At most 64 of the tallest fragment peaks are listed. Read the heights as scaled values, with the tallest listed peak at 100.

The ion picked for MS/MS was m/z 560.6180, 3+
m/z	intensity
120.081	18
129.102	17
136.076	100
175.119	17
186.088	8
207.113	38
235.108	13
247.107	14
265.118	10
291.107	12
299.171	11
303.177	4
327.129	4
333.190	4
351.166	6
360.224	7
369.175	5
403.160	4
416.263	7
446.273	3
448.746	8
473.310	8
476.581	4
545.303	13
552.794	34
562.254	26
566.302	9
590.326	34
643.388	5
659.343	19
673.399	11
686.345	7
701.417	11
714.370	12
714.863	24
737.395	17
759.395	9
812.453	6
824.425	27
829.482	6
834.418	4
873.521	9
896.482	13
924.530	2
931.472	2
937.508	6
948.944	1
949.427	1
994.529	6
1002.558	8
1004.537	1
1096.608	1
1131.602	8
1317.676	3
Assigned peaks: 175.119: y1 +R, 303.177: y2 +Q, 416.263: y3 +I, 545.303: y4 +E, 673.399: y5 +K, 873.521: y7 +SL, 1002.558: y8 +E, 1131.602: y9 +E, 566.302: y9++, 1317.676: y10 +W, 659.343: y10++, 235.108: b2 +YA, 714.370: y11-H2O++, 714.863: y11-NH3++, 207.113: a2, 136.076: immonium Y
Call: YAQWEESLKEIQR (confidence 0.99)
Modifications: none
Molecular formula: C75H114N20O24
Matched intensity: 45%
Bonds covered: 10 of 12
From protein: Crooked neck-like protein 1 (Crnkl1, P63154)
Organism: Mus musculus
Measured neutral mass: 1678.832 Da
Order not shown by the fragments: Y1-A2, S7-L8

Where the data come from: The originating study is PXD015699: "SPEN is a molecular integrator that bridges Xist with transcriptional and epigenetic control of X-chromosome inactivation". The sample under study is from Mus musculus. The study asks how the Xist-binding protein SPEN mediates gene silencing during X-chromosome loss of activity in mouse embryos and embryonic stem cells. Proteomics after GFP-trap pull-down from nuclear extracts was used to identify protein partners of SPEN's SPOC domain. Sample details: material: nuclear extract; extract: GFP-trap immunoprecipitate. Proteolysis was carried out with trypsin. Fragmentation by HCD; spectra measured on Q Exactive HF-X.